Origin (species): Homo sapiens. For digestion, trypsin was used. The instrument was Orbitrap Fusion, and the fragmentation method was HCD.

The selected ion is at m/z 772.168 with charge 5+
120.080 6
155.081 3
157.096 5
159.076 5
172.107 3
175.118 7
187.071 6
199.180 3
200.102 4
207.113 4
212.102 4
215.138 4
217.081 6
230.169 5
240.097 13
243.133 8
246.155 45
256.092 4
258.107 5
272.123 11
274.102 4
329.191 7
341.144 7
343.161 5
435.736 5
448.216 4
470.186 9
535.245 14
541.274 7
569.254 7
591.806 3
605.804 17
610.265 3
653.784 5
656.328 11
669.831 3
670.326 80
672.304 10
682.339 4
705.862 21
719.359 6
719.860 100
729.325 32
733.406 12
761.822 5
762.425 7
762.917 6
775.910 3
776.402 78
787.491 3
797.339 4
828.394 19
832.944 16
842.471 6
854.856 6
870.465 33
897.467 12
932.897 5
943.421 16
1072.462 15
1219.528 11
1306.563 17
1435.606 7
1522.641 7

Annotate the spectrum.
175.118 y1
246.155 y2
448.216 y4
535.245 y5
672.304 y6
729.325 y7
828.394 y8
943.421 y9
1072.462 y10
1219.528 y11
610.265 y11(2+)
1306.563 y12
653.784 y12(2+)
1435.606 y13
1522.641 y14
761.822 y14(2+)
797.339 y15(2+)
854.856 y16(2+)
932.897 y18(2+)
733.406 b4
870.465 b5
435.736 b5(2+)
605.804 b9(2+)
670.326 b10(2+)
719.860 b11(2+)
776.402 b12(2+)
832.944 b13(2+)
897.467 b14(2+)
842.471 a5
155.081 internal PG
157.096 internal GV
159.076 internal AS
172.107 internal QA-28
187.071 internal GE
200.102 internal QA
212.102 internal PGG
215.138 internal LE-28
217.081 internal SE
240.097 internal EQ-18
243.133 internal LE
256.092 internal DAS-18
258.107 internal EQ
272.123 internal GVD
274.102 internal DAS
341.144 internal PGGE
343.161 internal AGVD
470.186 internal PGGEE
569.254 internal PGGEEV
120.080 immonium F
230.169 tag ion

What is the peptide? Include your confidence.
* [TMT6plex]-FLNEHPGGEEVLLEQAGVDASESFEDVGHSSDAR | 99%

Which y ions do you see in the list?
y1, y2, y4, y5, y6, y7, y8, y9, y10, y11, y12, y13, y14, y15, y16 and y18.

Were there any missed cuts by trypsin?
None.

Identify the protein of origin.
Cytochrome b5 type B (CYB5B, O43169), residues 55 to 88.

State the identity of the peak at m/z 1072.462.
Ion: y10. m/z: 1072.462. Corresponds to the last 10 residues (EDVGHSSDAR), charge 1+.